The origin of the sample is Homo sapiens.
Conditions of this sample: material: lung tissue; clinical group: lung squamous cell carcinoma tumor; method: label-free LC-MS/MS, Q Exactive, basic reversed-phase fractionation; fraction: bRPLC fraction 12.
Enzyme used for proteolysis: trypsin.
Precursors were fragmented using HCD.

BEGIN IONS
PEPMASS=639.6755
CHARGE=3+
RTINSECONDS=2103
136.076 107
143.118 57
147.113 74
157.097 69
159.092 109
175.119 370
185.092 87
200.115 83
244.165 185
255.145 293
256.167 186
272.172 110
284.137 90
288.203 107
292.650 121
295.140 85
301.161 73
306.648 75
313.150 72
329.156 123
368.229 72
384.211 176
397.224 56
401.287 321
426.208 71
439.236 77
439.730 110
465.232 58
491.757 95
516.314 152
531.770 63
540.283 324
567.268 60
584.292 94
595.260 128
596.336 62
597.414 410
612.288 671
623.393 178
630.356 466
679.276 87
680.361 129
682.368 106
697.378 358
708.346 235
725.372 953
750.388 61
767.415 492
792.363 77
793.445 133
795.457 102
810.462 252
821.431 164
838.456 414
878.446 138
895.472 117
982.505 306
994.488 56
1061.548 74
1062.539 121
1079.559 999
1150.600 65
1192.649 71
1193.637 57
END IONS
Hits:
* [Carbamyl]-REPWLLPSQHNDIIR | firm, 99%
Modified residues: carbamylation on the N-terminus
Calculated monoisotopic mass: 1916.0017 Da
Error: +1.6 ppm
Matched intensity: 77%
From protein: Neutral alpha-glucosidase AB (GANAB, Q14697)
Residues: 684-698
Organism: Homo sapiens
Marked peaks:
157.097	internal-PS-CO
159.092	imm W
175.119	y1
185.092	internal-PS
200.115	b1
284.137	internal-PW
288.203	y2
295.140	internal-PSQ-H2O
301.161	a2
306.648	b4^2+
313.150	internal-PSQ
329.156	b2
384.211	y6^2+
397.224	internal-PWL
401.287	y3
426.208	b3
439.236	y7-H2O^2+
439.730	y7-NH3^2+
491.757	y8^2+
516.314	y4
531.770	y9-NH3^2+
540.283	y9^2+
584.292	a4
595.260	b4-NH3
612.288	b4
630.356	y5
679.276	internal-PSQHND
697.378	a5
708.346	b5-NH3
725.372	b5
750.388	y6-NH3
767.415	y6
810.462	a6
821.431	b6-NH3
838.456	b6
878.446	y7-NH3
895.472	y7
982.505	y8
1061.548	y9-H2O
1062.539	y9-NH3
1079.559	y9
1150.600	b9
1192.649	y10